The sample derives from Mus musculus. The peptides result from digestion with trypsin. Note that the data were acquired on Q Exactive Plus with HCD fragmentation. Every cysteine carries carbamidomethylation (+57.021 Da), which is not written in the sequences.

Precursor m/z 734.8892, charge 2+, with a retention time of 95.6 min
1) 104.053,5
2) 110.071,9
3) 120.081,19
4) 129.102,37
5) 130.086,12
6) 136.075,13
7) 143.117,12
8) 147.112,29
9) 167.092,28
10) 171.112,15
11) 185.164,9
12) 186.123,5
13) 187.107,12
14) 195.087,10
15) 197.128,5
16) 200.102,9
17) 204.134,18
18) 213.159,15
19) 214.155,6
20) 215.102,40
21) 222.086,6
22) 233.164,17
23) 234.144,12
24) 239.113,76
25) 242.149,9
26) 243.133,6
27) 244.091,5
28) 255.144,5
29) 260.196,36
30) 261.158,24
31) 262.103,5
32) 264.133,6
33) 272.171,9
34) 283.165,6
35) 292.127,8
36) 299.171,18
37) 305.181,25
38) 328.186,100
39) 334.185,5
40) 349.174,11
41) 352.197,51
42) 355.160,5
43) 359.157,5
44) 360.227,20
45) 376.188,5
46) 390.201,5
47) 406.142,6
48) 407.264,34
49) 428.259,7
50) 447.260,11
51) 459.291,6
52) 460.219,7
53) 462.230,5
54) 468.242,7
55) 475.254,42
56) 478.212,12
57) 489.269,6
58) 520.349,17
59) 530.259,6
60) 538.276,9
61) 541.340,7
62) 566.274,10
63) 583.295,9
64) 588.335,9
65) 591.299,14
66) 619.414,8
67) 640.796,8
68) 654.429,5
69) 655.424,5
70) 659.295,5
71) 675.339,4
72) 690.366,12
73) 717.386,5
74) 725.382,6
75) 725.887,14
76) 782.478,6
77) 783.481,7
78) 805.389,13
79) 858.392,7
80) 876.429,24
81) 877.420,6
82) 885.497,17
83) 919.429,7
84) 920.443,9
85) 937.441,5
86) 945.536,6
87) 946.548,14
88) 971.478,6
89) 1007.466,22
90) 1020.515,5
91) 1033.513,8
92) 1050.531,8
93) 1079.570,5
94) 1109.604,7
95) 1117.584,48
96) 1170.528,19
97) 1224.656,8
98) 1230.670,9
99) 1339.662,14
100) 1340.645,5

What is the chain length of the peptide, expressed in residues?
14 residues.

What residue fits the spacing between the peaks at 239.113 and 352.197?
Spacing 113.084 -> leucine or isoleucine (L/I), residue mass 113.084.

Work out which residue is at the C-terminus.
K, lysine.

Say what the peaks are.
147.112 is y1 +K | 260.196 is y2 +L | 459.291 is y5 +AGA | 588.335 is y6 +Q(+0.98) | 1117.584 is y11 | 1230.670 is y12 +L | 239.113 is b2 +TH | 352.197 is b3 +L | 129.102 is y1-H2O | 130.086 is y1-NH3 | 334.185 is b3-H2O | 725.887 is p-H2O²⁺ | 200.102 is int AGA | 242.149 is int GAL | 376.188 is int FVE | 530.259 is int PGFVE | 110.071 is Imm-H | 120.081 is Imm-F

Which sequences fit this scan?
#1 THLPGFVEQ(+0.98)AGALK [0.99]